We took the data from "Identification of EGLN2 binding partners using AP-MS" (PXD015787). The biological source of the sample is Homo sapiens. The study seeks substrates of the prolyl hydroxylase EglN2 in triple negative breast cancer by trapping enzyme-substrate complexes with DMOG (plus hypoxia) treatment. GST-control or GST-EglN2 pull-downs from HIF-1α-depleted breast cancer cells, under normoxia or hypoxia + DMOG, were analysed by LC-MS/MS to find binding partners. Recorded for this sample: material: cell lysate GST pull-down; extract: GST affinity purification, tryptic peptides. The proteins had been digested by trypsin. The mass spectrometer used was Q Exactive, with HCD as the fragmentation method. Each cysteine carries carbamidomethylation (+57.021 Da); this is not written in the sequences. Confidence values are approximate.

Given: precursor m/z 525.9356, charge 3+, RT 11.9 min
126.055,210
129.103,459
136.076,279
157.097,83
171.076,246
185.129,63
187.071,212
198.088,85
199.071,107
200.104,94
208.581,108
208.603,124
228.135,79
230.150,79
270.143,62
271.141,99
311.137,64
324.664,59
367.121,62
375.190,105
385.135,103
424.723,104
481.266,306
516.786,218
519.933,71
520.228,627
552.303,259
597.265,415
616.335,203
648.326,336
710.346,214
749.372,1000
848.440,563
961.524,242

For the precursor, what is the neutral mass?
From (m/z − 1.00728) × 3 we get 1574.785 Da.

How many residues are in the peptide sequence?
Number of residues: 15.

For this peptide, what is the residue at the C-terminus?
Arginine, i.e. R.

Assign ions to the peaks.
520.228 is y4 | 648.326 is y5 | 324.664 is y5++ | 749.372 is y6 | 375.190 is y6++ | 848.440 is y7 | 424.723 is y7++ | 961.524 is y8 | 481.266 is y8++ | 516.786 is y9++ | 552.303 is y10++ | 616.335 is y12++ | 198.088 is b2-H2O | 199.071 is b2-NH3 | 385.135 is b4-NH3 | 597.265 is b7-H2O | 710.346 is b8-H2O | 519.933 is precursor-H2O+++ | 185.129 is internal-AL | 187.071 is internal-EG | 200.104 is internal-GAA | 230.150 is internal-TK | 271.141 is internal-GAAA

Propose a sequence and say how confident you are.
- QSEGAAALVTKGCQR, probability 99%

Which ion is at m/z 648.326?
The ion observed at m/z 648.326 is y5. It represents the last 5 residues (KGCQR), charge 1+.

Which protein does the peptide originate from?
Prolyl hydroxylase EGLN2 (EGLN2, Q96KS0), residues 92 to 106.